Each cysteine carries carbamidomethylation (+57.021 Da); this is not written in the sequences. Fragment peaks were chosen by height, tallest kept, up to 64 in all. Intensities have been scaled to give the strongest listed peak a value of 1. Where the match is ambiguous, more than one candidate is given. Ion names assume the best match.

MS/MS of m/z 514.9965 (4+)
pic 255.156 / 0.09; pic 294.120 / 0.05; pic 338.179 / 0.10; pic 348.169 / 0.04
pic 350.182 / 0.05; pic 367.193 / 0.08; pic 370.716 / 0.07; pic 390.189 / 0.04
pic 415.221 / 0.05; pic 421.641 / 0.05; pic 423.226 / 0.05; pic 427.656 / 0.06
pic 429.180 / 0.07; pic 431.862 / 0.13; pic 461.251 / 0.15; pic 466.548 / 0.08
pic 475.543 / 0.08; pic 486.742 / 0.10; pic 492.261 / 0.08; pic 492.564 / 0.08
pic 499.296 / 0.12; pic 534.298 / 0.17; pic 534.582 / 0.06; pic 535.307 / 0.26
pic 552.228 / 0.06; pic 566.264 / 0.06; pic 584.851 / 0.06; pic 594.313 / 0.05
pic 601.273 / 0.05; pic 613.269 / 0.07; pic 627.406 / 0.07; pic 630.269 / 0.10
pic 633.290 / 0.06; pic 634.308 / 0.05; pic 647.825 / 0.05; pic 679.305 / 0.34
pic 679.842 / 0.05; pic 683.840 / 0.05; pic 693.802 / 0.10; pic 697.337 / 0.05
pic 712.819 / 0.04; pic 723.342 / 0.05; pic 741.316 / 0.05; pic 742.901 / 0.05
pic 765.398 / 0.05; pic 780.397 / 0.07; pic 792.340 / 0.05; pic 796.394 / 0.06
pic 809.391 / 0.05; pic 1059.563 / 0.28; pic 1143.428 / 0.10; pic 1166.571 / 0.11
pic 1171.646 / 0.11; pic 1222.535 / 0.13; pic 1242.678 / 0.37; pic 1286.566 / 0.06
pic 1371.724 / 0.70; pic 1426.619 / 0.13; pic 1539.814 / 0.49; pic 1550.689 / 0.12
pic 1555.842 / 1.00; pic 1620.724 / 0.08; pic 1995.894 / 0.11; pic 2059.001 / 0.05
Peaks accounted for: 338.179 y2+, 534.298 y4+, 486.742 y8++, 1166.571 y10+, 429.180 b3+, 792.340 b6+, 1222.535 b10+, 431.862 b11+++, 1620.724 b14+
Candidates, best first:
1. HYQEAYVHGHAETPVYR [90%]
Modifications: none
Monoisotopic mass: 2055.9551 Da
Precursor mass error: +0.9 ppm
Protein match: Nuclear receptor coactivator 3 (Ncoa3, O09000)
Position in protein: 316-332
Order taken from the database: H1-Q3, E4-Y6, H8-G9, E12-T13, Y16-R17

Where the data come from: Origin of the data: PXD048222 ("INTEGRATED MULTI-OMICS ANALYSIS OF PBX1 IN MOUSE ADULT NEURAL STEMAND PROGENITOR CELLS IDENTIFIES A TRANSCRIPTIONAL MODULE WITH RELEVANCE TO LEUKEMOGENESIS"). This sample is of Mus musculus origin. The protease used was trypsin. The mass spectrometer was timsTOF Pro 2. Note that fragments of known charge are reported as if singly charged.